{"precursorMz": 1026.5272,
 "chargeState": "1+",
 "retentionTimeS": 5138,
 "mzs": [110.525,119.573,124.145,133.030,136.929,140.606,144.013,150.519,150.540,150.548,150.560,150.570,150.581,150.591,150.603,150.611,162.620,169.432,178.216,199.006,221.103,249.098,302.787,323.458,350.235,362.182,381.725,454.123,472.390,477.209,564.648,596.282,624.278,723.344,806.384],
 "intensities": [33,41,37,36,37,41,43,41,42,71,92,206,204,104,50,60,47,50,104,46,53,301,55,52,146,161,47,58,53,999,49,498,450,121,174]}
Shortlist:
#1 [Gln->pyro-Glu]-QHIDFVTAI, 99%
Formula: C48H71N11O14
Monoisotopic mass: 1025.5182 Da
Taxon: Homo sapiens
Precursor neutral mass: 1025.520 Da
Order taken from the database: Q1-H2, T7-I9
Peak annotations: b2 (249.098), b3 (362.182), b4 (477.209), b5 (624.278), b6 (723.344), b7-18 (806.384), a2 (221.103), a5 (596.282)

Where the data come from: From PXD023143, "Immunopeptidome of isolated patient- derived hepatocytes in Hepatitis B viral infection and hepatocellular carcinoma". Origin (species): Homo sapiens. Digestion: none; peptides measured without protease treatment. Note that the data were acquired on Orbitrap Fusion Lumos with HCD fragmentation.